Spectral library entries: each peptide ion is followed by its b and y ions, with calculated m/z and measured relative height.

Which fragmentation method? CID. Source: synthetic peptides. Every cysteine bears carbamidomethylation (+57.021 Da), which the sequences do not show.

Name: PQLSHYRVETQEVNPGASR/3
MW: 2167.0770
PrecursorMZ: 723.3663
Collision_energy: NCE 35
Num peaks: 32
226.119 7 b2
244.135 1 y5(2+)
339.203 6 b3
390.210 2 y4
426.235 2 b4
441.733 4 b7(2+)
487.262 18 y5
491.267 2 b8(2+)
555.788 11 b9(2+)
563.294 3 b5
601.305 18 y6
606.312 5 b10(2+)
643.820 2 y12(2+)
670.341 9 b11(2+)
700.374 15 y7
734.863 16 b12(2+)
784.397 19 b13(2+)
803.403 17 y14(2+)
829.416 9 y8
841.418 21 b14(2+)
871.932 27 y15(2+)
889.945 1 b15(2+)
915.448 60 y16(2+)
953.974 4 b17(2+)
957.475 5 y9
971.990 100 y17(2+)
981.526 1 b8
1036.019 7 y18(2+)
1058.522 7 y10
1110.569 3 b9
1187.565 2 y11
1286.634 1 y12

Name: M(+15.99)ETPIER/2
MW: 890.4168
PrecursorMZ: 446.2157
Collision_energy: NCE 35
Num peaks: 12
175.119 9 y1
257.653 7 y4(2+)
277.085 56 b2
304.162 19 y2
308.177 3 y5(2+)
378.133 40 b3
417.246 3 y3
514.298 100 y4
588.270 3 b5
615.346 80 y5
717.312 4 b6
744.389 6 y6

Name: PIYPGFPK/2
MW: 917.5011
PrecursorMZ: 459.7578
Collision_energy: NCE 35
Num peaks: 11
147.113 1 y1
211.144 34 b2
244.166 7 y2
354.689 2 y6(2+)
374.207 23 b3
448.255 4 y4
545.308 48 y5
675.350 8 b6
708.372 100 y6
772.403 2 b7
821.456 8 y7

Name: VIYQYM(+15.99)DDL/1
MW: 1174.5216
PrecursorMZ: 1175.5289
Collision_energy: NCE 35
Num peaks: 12
362.156 1 y3
376.223 2 b3
504.282 7 b4
509.191 5 y4
667.345 23 b5
672.255 54 y5
800.313 23 y6
814.380 27 b6
929.407 30 b7
963.376 100 y7
1044.434 77 b8
1076.460 2 y8

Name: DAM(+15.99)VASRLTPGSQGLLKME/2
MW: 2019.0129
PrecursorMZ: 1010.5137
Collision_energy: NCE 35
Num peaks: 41
334.107 2 b3
407.196 13 y3
481.242 1 b9(2+)
504.212 2 b5
520.280 7 y4
529.769 1 b10(2+)
558.279 3 b11(2+)
601.795 2 b12(2+)
633.364 2 y5
665.825 2 b13(2+)
690.385 9 y6
694.335 2 b14(2+)
715.395 3 y13(2+)
747.345 5 b7
750.877 17 b15(2+)
794.430 5 y15(2+)
807.419 9 b16(2+)
818.444 6 y7
843.964 6 y16(2+)
860.429 10 b8
871.467 3 b17(2+)
905.476 20 y8
917.482 23 y17(2+)
936.987 87 b18(2+)
953.000 54 y18(2+)
961.477 100 b9
962.498 32 y9
1058.530 3 b10
1059.550 90 y10
1115.551 5 b11
1160.598 13 y11
1202.583 9 b12
1273.682 7 y12
1330.642 9 b13
1387.663 4 b14
1429.783 4 y13
1500.748 17 b15
1516.815 4 y14
1587.852 3 y15
1613.832 22 b16
1686.921 2 y16

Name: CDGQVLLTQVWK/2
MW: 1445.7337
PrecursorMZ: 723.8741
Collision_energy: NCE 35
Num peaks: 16
276.065 6 b2
333.192 18 y2
432.261 10 y3
461.145 19 b4
560.319 42 y4
643.859 1 y11(2+)
661.367 56 y5
673.297 18 b6
774.451 51 y6
786.381 19 b7
887.535 100 y7
986.603 43 y8
1015.488 7 b9
1114.662 18 y9
1171.683 12 y10
1300.635 9 b11

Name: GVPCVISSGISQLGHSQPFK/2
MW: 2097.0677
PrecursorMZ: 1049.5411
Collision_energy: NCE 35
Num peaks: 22
391.234 27 y3
513.249 9 b5
606.325 18 y5
626.333 9 b6
713.365 5 b7
743.383 14 y6
800.405 32 y7
857.419 9 b9
913.489 18 y8
922.970 5 y17(2+)
970.503 14 b10
976.488 5 b19(2+)
1021.030 9 y19(2+)
1041.548 100 y9
1128.580 36 y10
1241.664 9 y11
1298.685 27 y12
1385.717 18 y13
1472.749 27 y14
1492.758 9 b15
1585.833 9 y15
1707.848 14 b17

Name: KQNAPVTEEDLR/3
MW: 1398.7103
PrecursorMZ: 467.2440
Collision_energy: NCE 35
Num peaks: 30
175.119 8 y1
221.624 2 b4(2+)
257.161 1 b2
266.640 2 y4(2+)
270.150 29 b5(2+)
288.203 54 y2
319.685 20 b6(2+)
331.161 19 y5(2+)
370.208 39 b7(2+)
371.204 16 b3
381.685 100 y6(2+)
403.230 32 y3
431.219 2 y7(2+)
434.730 24 b8(2+)
442.241 38 b4
479.746 20 y8(2+)
499.251 30 b9(2+)
515.264 4 y9(2+)
532.273 61 y4
539.294 10 b5
556.765 11 b10(2+)
572.286 1 y10(2+)
613.307 8 b11(2+)
636.315 2 y11(2+)
638.362 75 b6
661.315 50 y5
739.410 17 b7
762.363 47 y6
861.431 2 y7
868.452 2 b8

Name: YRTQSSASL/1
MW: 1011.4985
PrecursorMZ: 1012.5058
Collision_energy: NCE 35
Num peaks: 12
320.172 19 b2
377.203 7 y4
421.219 23 b3
464.235 3 y5
549.278 19 b4
592.294 6 y6
636.310 22 b5
693.341 13 y7
723.342 25 b6
794.379 36 b7
849.442 11 y8
881.411 100 b8

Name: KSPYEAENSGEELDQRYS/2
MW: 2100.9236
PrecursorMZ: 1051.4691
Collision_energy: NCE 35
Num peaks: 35
425.214 4 y3
532.238 2 b10(2+)
553.273 83 y4
605.293 2 b5
668.300 9 y5
676.330 5 b6
713.808 4 y12(2+)
749.326 1 y13(2+)
775.336 1 b14(2+)
781.384 11 y6
805.373 6 b7
839.366 3 b15(2+)
895.379 3 y15(2+)
910.427 28 y7
917.416 15 b16(2+)
919.416 14 b8
943.906 77 y16(2+)
987.422 54 y17(2+)
998.948 100 b17(2+)
1006.448 7 b9
1039.469 3 y8
1096.491 18 y9
1183.523 23 y10
1192.512 11 b11
1297.566 27 y11
1321.554 7 b12
1426.608 19 y12
1434.638 8 b13
1497.645 26 y13
1549.665 56 b14
1626.688 8 y14
1677.724 3 b15
1789.751 2 y15
1886.804 8 y16
1973.836 4 y17

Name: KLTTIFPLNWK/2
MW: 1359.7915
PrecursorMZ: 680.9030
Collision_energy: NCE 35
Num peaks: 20
242.186 9 b2
333.192 9 y2
343.234 6 b3
401.247 2 b7(2+)
444.282 3 b4
447.235 8 y3
557.366 32 b5
560.319 3 y4
607.850 5 b10(2+)
657.372 61 y5
704.434 23 b6
801.487 2 b7
804.440 100 y6
914.571 9 b8
917.524 23 y7
1018.572 26 y8
1028.614 15 b9
1119.620 65 y9
1214.693 10 b10
1232.704 29 y10

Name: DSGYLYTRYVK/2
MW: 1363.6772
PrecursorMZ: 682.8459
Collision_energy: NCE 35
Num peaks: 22
246.181 1 y2
260.088 2 b3
409.245 3 y3
423.151 7 b4
471.774 7 y7(2+)
478.727 6 b8(2+)
536.235 7 b5
553.306 8 y8(2+)
560.259 3 b9(2+)
565.346 7 y4
581.816 14 y9(2+)
609.793 3 b10(2+)
625.332 100 y10(2+)
666.393 19 y5
699.298 1 b6
829.457 39 y6
942.541 26 y7
956.447 9 b8
1105.604 2 y8
1119.510 14 b9
1162.625 2 y9
1218.579 25 b10

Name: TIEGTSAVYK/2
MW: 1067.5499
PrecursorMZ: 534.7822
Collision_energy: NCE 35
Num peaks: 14
215.139 26 b2
310.176 5 y2
344.182 7 b3
401.203 2 b4
409.245 3 y3
427.716 4 y8(2+)
480.282 2 y4
484.258 3 y9(2+)
502.251 3 b5
567.314 4 y5
668.361 3 y6
725.383 23 y7
759.388 1 b8
854.425 100 y8